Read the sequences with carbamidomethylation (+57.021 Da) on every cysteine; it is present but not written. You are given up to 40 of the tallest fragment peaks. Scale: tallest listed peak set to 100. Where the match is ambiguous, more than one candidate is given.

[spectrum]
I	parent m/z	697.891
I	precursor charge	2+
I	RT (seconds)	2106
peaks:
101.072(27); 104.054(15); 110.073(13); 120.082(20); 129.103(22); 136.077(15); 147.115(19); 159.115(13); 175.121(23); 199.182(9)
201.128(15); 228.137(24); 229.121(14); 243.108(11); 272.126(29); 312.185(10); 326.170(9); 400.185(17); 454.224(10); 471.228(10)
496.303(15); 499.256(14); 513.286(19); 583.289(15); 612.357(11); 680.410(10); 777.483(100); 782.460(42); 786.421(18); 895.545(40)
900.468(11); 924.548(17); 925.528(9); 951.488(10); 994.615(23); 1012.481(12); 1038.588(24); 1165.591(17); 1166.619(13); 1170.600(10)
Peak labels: 175.121 is y1 +R, 312.185 is y2 +H, 496.303 is y4 +AI, 777.483 is y7 +PAI, 924.548 is y8 +F, 1038.588 is y9 +N, 229.121 is b2 +VE, 471.228 is b4 +QN, 201.128 is a2, 101.072 is imm. Q, 110.073 is imm. H, 120.082 is imm. F
Best hit: VEQNFPAIAIHR
Posterior probability: 0.99
Modifications: none | Chemical formula: C63H99N19O17 | Cleavage: one end was not made by the enzyme

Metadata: In terms of species, the sample is from Homo sapiens. Experimental condition: strain: HK-2; material: cells. Proteins were cut into peptides with trypsin. MS/MS on Q Exactive, fragmentation by HCD.